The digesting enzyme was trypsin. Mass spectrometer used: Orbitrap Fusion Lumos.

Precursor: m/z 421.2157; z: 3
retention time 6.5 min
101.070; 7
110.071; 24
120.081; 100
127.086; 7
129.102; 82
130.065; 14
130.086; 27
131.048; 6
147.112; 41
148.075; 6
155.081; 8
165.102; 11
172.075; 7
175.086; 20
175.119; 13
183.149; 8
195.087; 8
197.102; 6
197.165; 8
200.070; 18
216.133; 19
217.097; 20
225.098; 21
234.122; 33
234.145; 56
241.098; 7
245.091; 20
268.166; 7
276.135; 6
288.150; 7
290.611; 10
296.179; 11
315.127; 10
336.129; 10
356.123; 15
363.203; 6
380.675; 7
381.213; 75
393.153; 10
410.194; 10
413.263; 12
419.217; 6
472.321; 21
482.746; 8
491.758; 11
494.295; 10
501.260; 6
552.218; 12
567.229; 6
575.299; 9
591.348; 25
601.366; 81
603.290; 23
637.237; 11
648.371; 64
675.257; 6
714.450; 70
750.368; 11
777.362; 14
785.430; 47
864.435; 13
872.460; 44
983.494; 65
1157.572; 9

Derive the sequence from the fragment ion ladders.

A neutral mass of 1260.625 Da follows from the precursor at m/z 421.2157 with charge 3+.

y-ion ladder, read starting at the C-terminus, from H2O plus a proton (19.018):
y1 147.112: +128.094 = K
y2 234.145: +87.033 = S
y3 381.213: +147.068 = F
y4 494.295: +113.082 = L/I
y5 591.348: +97.053 = P
y6 648.371: +57.023 = G
y7 785.430: +137.059 = H
y8 872.460: +87.030 = S
Taking the last y ion from MH+ leaves 389.17 = a gap, not read here

Reading, N- to C-terminus: [gap 389.17]SHGPLFSK (unresolved stretches are given as masses). I and L are not distinguished.

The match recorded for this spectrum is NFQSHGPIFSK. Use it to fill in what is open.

389.17 = NFQ (calculated 389.170)
Peptide mass: 1260.625 Da (calculated).

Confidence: secure
Labelled peaks:
101.070 Imm-Q
110.071 Imm-H
120.081 Imm-F
127.086 internal GP-CO
129.102 y1-H2O
130.086 y1-NH3
147.112 y1
155.081 internal GP
195.087 internal HG
197.102 internal SH-CO
216.133 y2-H2O
225.098 internal SH
234.122 a2
234.145 y2
245.091 b2-NH3
268.166 internal GPI
276.135 internal FQ
296.179 y5 2+
363.203 y3-H2O
381.213 y3
491.758 y9-H2O 2+
494.295 y4
591.348 y5
648.371 y6
785.430 y7
872.460 y8
983.494 y9-NH3